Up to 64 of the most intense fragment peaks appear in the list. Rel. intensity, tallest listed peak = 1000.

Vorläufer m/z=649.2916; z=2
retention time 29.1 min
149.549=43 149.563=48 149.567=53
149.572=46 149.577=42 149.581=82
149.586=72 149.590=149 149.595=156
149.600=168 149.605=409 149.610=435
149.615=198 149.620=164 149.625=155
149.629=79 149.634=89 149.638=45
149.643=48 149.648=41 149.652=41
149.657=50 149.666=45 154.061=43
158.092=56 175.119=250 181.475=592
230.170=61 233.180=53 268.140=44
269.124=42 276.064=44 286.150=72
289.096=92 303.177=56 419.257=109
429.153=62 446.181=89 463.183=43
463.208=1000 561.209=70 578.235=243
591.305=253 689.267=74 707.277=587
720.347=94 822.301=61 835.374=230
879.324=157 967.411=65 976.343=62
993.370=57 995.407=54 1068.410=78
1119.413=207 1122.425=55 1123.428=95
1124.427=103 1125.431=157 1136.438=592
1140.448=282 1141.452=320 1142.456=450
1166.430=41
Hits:
1) [TMTpro]-NGDEDC[Carbamidomethyl]QR, probability 99%
Theoretical neutral mass: 1296.5689 Da
Precursor error: -0.2 ppm
Bond coverage: 7 of 7
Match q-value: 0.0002
Precursor neutral mass: 1296.569 Da
Order not shown by the fragments: none
Fragment ions:
y1-17 158.092
y1 175.119
y2-17 286.150
y2 303.177
b1 419.257
y3-17 446.181
y3 463.208
y4-17 561.209
y4 578.235
b3 591.305
y5-18 689.267
y5 707.277
b4 720.347
y6 822.301
b5 835.374
y7 879.324
a6 967.411
b6 995.407

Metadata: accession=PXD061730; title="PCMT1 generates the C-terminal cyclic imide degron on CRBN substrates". Species in the dataset: Homo sapiens and Mus musculus. Experimental condition: run type: fraction series; material: hippocampus; tmt channels: wild type and Crbn knockout mice (4 each); fraction: 4. Digestion was done with trypsin. The spectra come from Orbitrap Eclipse, and fragmentation was by HCD.